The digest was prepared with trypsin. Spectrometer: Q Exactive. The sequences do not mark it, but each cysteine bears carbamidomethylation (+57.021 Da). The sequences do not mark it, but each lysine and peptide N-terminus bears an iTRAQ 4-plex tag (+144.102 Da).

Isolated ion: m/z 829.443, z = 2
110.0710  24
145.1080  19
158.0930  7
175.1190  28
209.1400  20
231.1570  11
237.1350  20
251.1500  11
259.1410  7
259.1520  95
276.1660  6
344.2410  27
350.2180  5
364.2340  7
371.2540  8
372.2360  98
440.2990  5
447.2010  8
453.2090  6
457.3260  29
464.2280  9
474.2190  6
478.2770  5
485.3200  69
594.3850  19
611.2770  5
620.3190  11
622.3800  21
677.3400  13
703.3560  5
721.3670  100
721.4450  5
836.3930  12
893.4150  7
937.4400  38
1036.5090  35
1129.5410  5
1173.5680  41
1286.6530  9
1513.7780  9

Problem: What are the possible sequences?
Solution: NLLHVTDTGVGMTR
Confidence: firm, 99%
Other possibilities: none

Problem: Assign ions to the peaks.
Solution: {"110.0710": "imm H", "145.1080": "intact tag", "158.0930": "y1-17", "175.1190": "y1", "209.1400": "int(HV-28)", "231.1570": "a1", "237.1350": "int(HV)", "251.1500": "int(LH)", "259.1410": "y2-17", "259.1520": "b1", "276.1660": "y2", "344.2410": "a2", "350.2180": "int(LHV)", "364.2340": "int(LLH)", "372.2360": "b2", "447.2010": "y4-17", "453.2090": "int(HVTD)", "457.3260": "a3", "464.2280": "y4", "485.3200": "b3", "594.3850": "a4", "620.3190": "y6", "622.3800": "b4", "703.3560": "y7-18", "721.3670": "y7", "721.4450": "b5", "836.3930": "y8", "937.4400": "y9", "1036.5090": "y10", "1173.5680": "y11", "1286.6530": "y12"}

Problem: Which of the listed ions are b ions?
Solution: b1, b2, b3, b4 and b5.

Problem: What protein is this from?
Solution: Endoplasmin (Hsp90b1, P08113), residues 143 to 156.

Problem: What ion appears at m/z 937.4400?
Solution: m/z 937.4400 represents y9, namely the last 9 residues (TDTGVGMTR), charge 1+.

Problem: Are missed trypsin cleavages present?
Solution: No site was missed.